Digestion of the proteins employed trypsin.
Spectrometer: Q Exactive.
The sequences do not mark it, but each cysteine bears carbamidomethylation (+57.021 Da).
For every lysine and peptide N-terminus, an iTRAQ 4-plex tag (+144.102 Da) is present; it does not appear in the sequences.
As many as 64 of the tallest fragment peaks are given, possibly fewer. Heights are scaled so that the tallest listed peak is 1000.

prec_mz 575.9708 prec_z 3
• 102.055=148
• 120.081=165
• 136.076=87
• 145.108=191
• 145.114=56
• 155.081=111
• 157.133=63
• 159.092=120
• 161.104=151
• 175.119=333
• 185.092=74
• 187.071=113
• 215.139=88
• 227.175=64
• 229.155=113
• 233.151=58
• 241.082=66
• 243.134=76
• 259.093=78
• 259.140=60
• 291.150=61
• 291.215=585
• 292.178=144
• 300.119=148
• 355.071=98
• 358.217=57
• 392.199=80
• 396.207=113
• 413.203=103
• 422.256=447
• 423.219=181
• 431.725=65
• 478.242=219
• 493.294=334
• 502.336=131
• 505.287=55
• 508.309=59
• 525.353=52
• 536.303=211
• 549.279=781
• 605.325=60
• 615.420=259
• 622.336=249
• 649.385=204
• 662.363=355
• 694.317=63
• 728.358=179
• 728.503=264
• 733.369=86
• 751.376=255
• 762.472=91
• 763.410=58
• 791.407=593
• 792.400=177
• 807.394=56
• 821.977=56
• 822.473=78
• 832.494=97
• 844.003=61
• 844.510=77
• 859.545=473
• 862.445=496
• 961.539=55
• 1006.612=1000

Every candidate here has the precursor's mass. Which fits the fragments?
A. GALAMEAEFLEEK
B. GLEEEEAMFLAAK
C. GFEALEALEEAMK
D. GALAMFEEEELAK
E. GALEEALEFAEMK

C
b and y ions with a match: 1 for A, 1 for B, 10 for C, 1 for D and 3 for E.

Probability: 0.98
Fragment matches:
m/z 549.279: b4
m/z 791.407: b6
m/z 291.215: y1
m/z 862.445: b7
m/z 422.256: y2
m/z 662.363: b5
m/z 493.294: y3
m/z 751.376: y5
m/z 622.336: y4
m/z 478.242: b3
m/z 145.108: intact tag
m/z 120.081: imm(F)
m/z 102.055: imm(E)
m/z 733.369: y5-H2O
m/z 763.410: a6